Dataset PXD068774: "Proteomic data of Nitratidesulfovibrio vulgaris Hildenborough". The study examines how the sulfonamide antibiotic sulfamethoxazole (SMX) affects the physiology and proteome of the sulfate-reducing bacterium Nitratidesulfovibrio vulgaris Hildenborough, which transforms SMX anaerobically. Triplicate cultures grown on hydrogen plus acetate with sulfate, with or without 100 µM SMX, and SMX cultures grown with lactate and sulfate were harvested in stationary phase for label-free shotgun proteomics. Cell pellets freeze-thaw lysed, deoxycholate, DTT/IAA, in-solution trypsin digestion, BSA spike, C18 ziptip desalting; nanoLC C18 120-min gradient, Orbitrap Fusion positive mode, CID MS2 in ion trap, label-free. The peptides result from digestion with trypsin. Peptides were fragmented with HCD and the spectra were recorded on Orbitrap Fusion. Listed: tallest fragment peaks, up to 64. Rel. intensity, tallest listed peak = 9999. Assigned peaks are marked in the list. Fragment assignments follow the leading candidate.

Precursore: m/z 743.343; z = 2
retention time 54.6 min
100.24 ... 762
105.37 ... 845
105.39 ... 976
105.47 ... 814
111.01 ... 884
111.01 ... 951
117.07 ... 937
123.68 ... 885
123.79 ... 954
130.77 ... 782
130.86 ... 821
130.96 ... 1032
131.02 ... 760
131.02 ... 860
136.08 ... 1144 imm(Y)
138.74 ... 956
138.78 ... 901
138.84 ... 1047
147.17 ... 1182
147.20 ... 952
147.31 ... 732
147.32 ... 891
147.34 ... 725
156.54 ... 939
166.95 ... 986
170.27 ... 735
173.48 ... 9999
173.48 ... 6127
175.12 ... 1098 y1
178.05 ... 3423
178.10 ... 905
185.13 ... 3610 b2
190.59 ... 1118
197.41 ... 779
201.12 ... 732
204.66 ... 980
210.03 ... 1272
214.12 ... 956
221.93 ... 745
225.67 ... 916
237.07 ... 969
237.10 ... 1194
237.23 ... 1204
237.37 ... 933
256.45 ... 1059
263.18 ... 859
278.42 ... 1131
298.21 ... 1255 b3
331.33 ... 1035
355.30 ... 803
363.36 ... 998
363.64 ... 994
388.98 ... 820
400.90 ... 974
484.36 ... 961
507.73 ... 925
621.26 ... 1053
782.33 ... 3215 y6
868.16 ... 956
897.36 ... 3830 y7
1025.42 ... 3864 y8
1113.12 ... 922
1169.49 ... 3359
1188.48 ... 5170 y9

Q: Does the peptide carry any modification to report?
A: Yes, the peptide has carbamidomethylation on C7.

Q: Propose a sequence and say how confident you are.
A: {"LAIYQDC[+57.0215]NDAFR": 0.99}

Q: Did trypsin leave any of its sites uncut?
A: Zero.